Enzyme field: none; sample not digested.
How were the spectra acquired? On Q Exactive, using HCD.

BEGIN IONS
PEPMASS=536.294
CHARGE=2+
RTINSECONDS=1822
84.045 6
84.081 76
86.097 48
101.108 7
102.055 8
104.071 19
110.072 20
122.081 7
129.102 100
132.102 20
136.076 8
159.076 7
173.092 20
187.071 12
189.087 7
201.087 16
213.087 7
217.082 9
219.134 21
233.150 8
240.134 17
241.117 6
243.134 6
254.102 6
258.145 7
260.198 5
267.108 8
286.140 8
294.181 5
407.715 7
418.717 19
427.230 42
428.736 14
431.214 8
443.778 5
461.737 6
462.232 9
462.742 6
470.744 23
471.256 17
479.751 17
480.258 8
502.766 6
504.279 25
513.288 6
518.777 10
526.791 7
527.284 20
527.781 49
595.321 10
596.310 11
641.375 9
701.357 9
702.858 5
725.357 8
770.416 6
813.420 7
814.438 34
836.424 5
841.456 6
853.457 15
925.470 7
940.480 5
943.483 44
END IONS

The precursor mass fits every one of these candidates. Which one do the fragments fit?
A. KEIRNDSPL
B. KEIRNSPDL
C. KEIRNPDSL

Answer: C

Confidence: firm
Assignments:
m/z 84.081: K-17 immonium
m/z 527.781: precursor-17^2+
m/z 86.097: L/I immonium
m/z 943.483: y(8)
m/z 427.230: b(7)^2+
m/z 814.438: y(7)
m/z 470.744: b(8)^2+
m/z 219.134: y(2)
m/z 527.284: precursor-18^2+
m/z 132.102: y(1)
m/z 418.717: b(7)-17^2+
m/z 240.134: b(2)-18
m/z 853.457: b(7)
m/z 701.357: y(6)
m/z 641.375: b(5)
m/z 462.232: b(8)-17^2+
m/z 102.055: E immonium
m/z 431.214: y(4)
m/z 258.145: b(2)
m/z 101.108: a(1)
m/z 213.087: int PD
m/z 925.470: y(8)-18
m/z 241.117: b(2)-17
m/z 461.737: b(8)-18^2+
m/z 243.134: int EI
m/z 84.045: E-18 immonium
m/z 836.424: b(7)-17
m/z 940.480: b(8)